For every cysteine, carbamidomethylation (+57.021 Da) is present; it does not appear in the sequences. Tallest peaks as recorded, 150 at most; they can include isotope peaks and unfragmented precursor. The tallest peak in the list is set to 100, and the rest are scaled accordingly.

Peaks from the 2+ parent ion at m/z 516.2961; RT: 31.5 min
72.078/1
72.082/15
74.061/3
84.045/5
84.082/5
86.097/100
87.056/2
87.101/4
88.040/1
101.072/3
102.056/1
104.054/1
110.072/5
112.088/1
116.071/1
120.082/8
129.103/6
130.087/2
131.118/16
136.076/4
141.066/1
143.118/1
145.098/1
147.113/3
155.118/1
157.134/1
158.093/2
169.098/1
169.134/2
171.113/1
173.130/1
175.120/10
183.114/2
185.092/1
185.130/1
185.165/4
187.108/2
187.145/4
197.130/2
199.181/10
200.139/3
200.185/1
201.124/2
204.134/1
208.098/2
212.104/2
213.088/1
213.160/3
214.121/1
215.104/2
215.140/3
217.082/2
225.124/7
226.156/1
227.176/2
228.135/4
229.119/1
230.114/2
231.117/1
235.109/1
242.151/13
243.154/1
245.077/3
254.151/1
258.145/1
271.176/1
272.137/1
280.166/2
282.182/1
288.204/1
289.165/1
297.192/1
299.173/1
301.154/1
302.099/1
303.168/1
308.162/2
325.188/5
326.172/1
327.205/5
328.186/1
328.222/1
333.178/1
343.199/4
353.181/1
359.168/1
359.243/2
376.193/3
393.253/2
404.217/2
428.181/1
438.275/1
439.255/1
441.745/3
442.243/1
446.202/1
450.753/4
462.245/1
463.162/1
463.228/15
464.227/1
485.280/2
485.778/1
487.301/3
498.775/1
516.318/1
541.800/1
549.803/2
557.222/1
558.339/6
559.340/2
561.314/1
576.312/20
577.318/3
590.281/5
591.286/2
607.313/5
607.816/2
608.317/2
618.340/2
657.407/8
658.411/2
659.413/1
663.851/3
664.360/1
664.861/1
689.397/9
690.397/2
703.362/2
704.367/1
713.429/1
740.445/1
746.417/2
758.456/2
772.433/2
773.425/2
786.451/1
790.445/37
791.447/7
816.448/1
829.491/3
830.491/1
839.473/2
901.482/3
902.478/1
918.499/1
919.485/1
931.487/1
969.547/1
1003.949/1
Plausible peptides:
* LQTLLSSNR (99%)
Modified residues: none; Molecular formula: C43H78N14O15; Calculated monoisotopic mass: 1030.5771 Da; Precursor mass error: +0.5 ppm; Intensity explained: 58%; Cleavages seen: 8 of 8; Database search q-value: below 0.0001; Species: Gibberella zeae; Neutral mass: 1030.578 Da; Order not fixed by the main ion series: none
Explained peaks:
* 86.097 = Imm-L/I
* 790.445 = y7
* 576.312 = y5
* 463.228 = y4
* 242.151 = b2
* 199.181 = internal LL-CO
* 175.120 = y1
* 689.397 = y6
* 791.447 = y7 iso1
* 225.124 = b2-NH3
* 84.045 = Imm-Q-NH3
* 325.188 = b3-H2O
* 343.199 = b3
* 450.753 = y8-H2O(2+)
* 87.101 = Imm-L/I iso1
* 187.145 = internal TL-CO
* 215.140 = internal TL
* 74.061 = Imm-T
* 101.072 = Imm-Q
* 901.482 = y8-NH3
* 376.193 = y3
* 577.318 = y5 iso1
* 772.433 = y7-H2O
* 197.130 = internal TL-H2O
* 87.056 = Imm-N
* 201.124 = internal LS
* 158.093 = y1-NH3
* 690.397 = y6 iso1
* 212.104 = internal QT-H2O
* 227.176 = internal LL
* 230.114 = internal QT
* 773.425 = y7-NH3
* 183.114 = internal LS-H2O
* 839.473 = b8-H2O
* 200.185 = internal LL-CO iso1
* 918.499 = y8
* 112.088 = Imm-R-NH3
* 446.202 = y4-NH3
* 464.227 = y4 iso1
* 272.137 = y2-NH3
* 439.255 = b4-NH3
* 173.130 = internal LS-CO
* 326.172 = b3-NH3
* 902.478 = y8-NH3 iso1
* 243.154 = b2 iso1
* 438.275 = b4-H2O
* 328.222 = internal TLL
* 289.165 = y2
* 359.168 = y3-NH3

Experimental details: Derived from Fusarium graminearum. Sample conditions: extract: stress granule-enriched fraction. The sample was digested using trypsin. Mass spectrometer: Q Exactive.